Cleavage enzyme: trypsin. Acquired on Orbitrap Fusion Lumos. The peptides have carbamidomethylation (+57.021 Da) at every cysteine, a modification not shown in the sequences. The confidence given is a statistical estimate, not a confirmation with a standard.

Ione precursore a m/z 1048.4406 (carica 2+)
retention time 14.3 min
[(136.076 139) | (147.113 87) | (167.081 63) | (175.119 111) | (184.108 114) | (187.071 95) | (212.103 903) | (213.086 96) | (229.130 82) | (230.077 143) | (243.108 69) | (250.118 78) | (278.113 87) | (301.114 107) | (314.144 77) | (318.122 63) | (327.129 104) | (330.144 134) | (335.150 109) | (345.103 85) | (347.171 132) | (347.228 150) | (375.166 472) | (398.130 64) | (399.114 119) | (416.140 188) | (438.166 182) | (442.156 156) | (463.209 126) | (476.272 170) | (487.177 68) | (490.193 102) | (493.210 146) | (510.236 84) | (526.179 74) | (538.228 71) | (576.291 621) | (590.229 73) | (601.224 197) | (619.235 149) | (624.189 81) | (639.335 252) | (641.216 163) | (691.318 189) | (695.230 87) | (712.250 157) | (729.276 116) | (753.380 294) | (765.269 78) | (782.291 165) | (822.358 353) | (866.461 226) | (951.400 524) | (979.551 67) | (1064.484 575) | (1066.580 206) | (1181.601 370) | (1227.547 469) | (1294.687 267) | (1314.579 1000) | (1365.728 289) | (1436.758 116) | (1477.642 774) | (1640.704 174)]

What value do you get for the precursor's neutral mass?
That works out to 2094.867 Da: (m/z − 1.00728) × 2.

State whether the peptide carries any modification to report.
No, none.

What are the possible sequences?
EDPNYYSYLEMDLQCR - 0.99

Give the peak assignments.
136.076 -> imm. Y, 175.119 -> y1, 184.108 -> internal PN-CO, 212.103 -> internal PN, 213.086 -> internal DP, 250.118 -> internal NY-CO, 278.113 -> internal NY, 318.122 -> y2-NH3, 327.129 -> internal DPN, 335.150 -> y2, 375.166 -> internal PNY, 438.166 -> b4-H2O, 463.209 -> y3, 490.193 -> internal DPNY, 538.228 -> internal PNYY, 576.291 -> y4, 601.224 -> b5-H2O, 619.235 -> b5, 691.318 -> y5, 765.269 -> b6-NH3, 782.291 -> b6, 822.358 -> y6, 951.400 -> y7, 1064.484 -> y8, 1227.547 -> y9, 1314.579 -> y10, 1477.642 -> y11, 1640.704 -> y12

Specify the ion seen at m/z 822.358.
Peak m/z 822.358 -> y6: the last 6 residues (MDLQCR), charge 1+.

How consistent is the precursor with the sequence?
Compared with the calculated m/z (1048.4404), the error amounts to +0.2 ppm.

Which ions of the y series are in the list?
y1, y2, y3, y4, y5, y6, y7, y8, y9, y10, y11 and y12.